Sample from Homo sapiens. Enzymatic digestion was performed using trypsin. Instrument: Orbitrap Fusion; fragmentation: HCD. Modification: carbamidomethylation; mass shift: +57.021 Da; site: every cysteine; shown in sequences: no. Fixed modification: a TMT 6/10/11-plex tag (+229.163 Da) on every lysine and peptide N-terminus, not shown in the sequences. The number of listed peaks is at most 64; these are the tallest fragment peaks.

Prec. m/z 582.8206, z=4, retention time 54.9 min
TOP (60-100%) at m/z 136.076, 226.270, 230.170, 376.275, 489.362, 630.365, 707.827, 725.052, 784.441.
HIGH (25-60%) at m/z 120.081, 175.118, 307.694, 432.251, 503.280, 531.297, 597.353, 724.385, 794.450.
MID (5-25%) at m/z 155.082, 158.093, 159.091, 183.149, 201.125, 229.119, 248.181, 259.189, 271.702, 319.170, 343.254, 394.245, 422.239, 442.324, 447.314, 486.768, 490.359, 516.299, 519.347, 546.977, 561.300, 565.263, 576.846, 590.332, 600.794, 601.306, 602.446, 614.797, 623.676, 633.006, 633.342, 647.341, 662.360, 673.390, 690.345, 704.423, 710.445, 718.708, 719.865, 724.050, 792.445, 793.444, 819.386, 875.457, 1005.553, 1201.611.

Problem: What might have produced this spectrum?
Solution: LRDLYDKFEEELGSR (99%)

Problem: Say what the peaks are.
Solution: 120.081 = Imm-F, 136.076 = Imm-Y, 158.093 = y1-NH3, 175.118 = y1, 230.170 = tag ion, 307.694 = b3 2+, 319.170 = y3, 343.254 = b1, 432.251 = y4, 503.280 = b6 2+, 546.977 = b9 3+, 561.300 = y5, 597.353 = b3-NH3, 633.006 = b11 3+, 633.342 = b11 3+ iso1, 662.360 = y9 2+, 673.390 = b7-NH3 2+, 690.345 = y6, 710.445 = b4-NH3, 718.708 = b14 3+, 719.865 = y10 2+, 819.386 = y7, 1005.553 = b6

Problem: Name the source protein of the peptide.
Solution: Ribonuclease 3 (DROSHA, Q9NRR4), residues 441 to 455.

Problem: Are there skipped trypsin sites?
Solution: n = 2; after R2 and K7.